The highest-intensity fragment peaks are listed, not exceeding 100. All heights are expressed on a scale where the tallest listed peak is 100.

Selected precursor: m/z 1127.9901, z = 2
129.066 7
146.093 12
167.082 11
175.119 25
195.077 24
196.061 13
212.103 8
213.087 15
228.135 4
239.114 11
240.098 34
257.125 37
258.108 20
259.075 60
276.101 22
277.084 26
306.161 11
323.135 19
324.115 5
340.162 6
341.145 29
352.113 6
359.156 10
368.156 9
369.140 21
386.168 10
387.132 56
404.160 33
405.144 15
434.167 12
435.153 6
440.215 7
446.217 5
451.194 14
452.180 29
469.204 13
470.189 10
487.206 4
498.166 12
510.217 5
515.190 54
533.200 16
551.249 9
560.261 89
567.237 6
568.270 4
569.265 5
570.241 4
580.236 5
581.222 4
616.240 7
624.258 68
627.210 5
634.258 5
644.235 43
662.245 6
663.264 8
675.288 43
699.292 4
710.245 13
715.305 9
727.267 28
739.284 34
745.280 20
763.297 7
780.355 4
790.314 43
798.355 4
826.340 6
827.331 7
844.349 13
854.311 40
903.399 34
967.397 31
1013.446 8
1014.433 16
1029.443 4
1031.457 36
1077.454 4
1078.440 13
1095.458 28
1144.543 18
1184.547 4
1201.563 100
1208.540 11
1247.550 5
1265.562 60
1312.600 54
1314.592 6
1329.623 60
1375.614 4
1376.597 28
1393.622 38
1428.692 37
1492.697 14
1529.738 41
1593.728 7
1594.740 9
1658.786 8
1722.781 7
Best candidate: EM(+15.99)QQETVQGLQIDDGGGM(+15.99)MR (80%) or EM(+15.99)QQETVQGLQIDDGGGMM(+15.99)R (15%)
The peaks do not settle the modification site.
Peak assignments (best match):
ion	m/z
y1	175.119
b2-CH4SO	213.087
b2-H2O	259.075
b2	277.084
y2	306.161
b3-CH4SO	341.145
internal QET	359.156
internal QQE-H2O	368.156
internal QQE	386.168
b3-H2O	387.132
internal M(+15.99)QQ	404.160
b3	405.144
y4-CH4SO	446.217
b4-CH4SO	469.204
y4	510.217
b4-H2O	515.190
b4	533.200
y6-CH4SO	560.261
y5	567.237
y6	624.258
b5-H2O	644.235
b5	662.245
y7-CH4SO	675.288
b6-CH4SO	699.292
y7	739.284
b6-H2O	745.280
b6	763.297
y8-CH4SO	790.314
b7-H2O	844.349
y8	854.311
y9-CH4SO	903.399
y9	967.397
y10-CH4SO	1031.457
y10-H2O	1077.454
y10-NH3	1078.440
y10	1095.458
y11-CH4SO	1144.543
y12-CH4SO	1201.563
y11	1208.540
y12-H2O	1247.550
y12	1265.562
y13-CH4SO	1329.623
y13-H2O	1375.614
y13-NH3	1376.597
y13	1393.622
y14-CH4SO	1428.692
y14	1492.697
y15-CH4SO	1529.738
y15	1593.728
y15 isotope	1594.740
y16-CH4SO	1658.786
y16	1722.781

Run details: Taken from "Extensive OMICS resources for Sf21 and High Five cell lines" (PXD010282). The study covers Spodoptera frugiperda and Trichoplusia ni. Sample conditions: strain: Sf21; material: cells; extract: tryptic peptides, high pH reversed-phase prefractionated; method: MaxQuant Andromeda peak list, HCD FTMS. Proteins were proteolysed with trypsin. Fragments with a clear isotope pattern were recalculated as singly charged ions.